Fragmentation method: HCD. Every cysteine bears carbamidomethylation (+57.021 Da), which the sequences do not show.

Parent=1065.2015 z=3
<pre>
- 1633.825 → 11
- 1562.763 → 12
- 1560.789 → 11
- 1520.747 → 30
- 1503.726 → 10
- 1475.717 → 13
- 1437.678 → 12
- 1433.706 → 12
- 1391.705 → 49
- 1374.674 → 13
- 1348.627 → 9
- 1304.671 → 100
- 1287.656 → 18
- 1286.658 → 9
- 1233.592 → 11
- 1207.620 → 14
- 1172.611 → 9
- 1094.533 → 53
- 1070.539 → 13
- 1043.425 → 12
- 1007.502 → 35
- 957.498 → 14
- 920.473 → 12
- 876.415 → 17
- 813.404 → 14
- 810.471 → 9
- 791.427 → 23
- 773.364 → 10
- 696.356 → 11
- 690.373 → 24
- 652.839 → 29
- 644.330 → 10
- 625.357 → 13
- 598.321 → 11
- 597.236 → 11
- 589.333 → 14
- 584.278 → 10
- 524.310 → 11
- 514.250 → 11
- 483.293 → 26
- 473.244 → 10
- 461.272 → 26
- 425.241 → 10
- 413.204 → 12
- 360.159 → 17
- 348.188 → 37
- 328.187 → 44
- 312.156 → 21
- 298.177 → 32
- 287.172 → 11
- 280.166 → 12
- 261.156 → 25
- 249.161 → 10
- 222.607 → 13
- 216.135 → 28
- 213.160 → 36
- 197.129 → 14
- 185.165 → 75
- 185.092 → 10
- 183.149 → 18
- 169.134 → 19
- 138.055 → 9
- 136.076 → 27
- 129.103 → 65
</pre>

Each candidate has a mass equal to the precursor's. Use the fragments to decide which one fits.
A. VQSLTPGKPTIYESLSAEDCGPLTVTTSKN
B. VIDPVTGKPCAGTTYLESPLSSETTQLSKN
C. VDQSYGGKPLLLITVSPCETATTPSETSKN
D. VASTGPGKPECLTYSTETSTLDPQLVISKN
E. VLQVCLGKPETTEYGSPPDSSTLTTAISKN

B. A count of matched b and y ions gives 2 for A, 24 for B, 2 for C, 3 for D and 4 for E.

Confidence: confident
Marked peaks:
1304.67 y(12)
185.17 a(2)
1094.53 y(10)
1391.71 y(13)
328.19 b(3)
348.19 y(3)
213.16 b(2)
1007.50 y(9)
298.18 internal PVT
1520.75 y(14)
652.84 y(12)++
216.14 internal SK
136.08 immonium Y
483.29 internal PVTGK
461.27 y(4)
261.16 y(2)
690.37 y(6)
791.43 y(7)
312.16 internal DPV
169.13 internal PV-CO
1287.66 y(12)-NH3
589.33 y(5)
1207.62 y(11)
197.13 internal PV
625.36 b(6)
1374.67 y(13)-NH3
1433.71 y(27)++
920.47 y(8)
280.17 internal PVT-H2O
413.20 internal DPVT
287.17 internal TGK
1633.83 y(15)
696.36 y(13)++
524.31 b(5)
1560.79 b(15)
514.25 internal PLSSE
185.09 internal SP
644.33 y(12)-NH3++
425.24 b(4)
1503.73 y(14)-NH3
810.47 b(8)
1286.66 y(12)-H2O